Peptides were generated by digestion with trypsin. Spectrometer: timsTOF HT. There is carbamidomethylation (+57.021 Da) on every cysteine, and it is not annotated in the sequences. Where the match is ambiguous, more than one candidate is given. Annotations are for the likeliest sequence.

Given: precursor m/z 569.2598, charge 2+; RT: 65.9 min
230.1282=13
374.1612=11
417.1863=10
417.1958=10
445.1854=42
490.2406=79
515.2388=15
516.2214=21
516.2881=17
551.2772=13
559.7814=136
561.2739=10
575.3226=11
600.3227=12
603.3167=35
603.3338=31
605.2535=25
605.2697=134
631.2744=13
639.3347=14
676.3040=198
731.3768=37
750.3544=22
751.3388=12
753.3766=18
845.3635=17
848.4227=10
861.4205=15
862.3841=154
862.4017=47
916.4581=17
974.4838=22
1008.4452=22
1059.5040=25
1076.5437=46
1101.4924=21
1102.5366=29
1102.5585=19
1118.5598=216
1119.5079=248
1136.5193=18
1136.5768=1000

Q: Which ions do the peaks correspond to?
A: 676.3040 y_5 | 862.3841 y_6 | 605.2697 y_4 | 490.2406 y_3 | 445.1854 b_3-NH3 | 516.2214 b_4-NH3 | 845.3635 y_6-NH3 | 515.2388 b_4-H2O

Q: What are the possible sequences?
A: {"QFWAN(+0.98)WER": "99%"}

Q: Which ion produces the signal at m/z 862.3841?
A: The ion y_6 gives the peak at m/z 862.3841; it corresponds to the last 6 residues (WANWER), charge 1+.